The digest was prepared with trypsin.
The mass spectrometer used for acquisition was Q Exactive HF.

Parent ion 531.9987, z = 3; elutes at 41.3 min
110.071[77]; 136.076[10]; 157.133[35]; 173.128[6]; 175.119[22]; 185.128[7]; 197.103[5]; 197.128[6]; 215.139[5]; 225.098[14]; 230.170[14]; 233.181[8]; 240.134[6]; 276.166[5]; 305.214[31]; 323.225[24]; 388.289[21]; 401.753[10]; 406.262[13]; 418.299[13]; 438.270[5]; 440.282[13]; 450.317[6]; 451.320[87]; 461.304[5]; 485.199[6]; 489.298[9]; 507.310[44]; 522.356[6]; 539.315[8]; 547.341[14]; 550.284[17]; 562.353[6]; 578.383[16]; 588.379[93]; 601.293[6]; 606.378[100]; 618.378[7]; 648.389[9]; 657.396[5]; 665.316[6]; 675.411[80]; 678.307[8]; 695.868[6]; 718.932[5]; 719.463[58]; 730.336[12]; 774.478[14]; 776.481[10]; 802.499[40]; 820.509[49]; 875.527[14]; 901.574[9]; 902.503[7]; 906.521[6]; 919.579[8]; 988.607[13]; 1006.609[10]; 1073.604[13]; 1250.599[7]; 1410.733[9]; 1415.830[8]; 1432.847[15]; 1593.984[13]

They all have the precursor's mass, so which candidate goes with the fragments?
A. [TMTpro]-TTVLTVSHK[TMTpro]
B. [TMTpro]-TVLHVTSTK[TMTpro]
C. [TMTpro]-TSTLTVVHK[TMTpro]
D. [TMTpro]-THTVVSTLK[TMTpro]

A
Ion types: b and y; matched: 14 for A, 2 for B, 4 for C and 2 for D.

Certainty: 0.99
Peak assignments:
| m/z | ion |
|---|---|
| 110.071 | H immonium |
| 197.103 | SH-CO internal |
| 197.128 | LT-H2O internal |
| 215.139 | LT internal |
| 225.098 | SH internal |
| 305.214 | intact tag |
| 406.262 | b_1 |
| 438.270 | y_5++ |
| 451.320 | y_1 |
| 489.298 | b_2-H2O |
| 507.310 | b_2 |
| 578.383 | a_3 |
| 588.379 | y_2 |
| 606.378 | b_3 |
| 657.396 | y_3-H2O |
| 675.411 | y_3 |
| 719.463 | b_4 |
| 774.478 | y_4 |
| 802.499 | b_5-H2O |
| 820.509 | b_5 |
| 875.527 | y_5 |
| 901.574 | b_6-H2O |
| 919.579 | b_6 |
| 988.607 | y_6 |
| 1006.609 | b_7 |
| 1593.984 | precursor |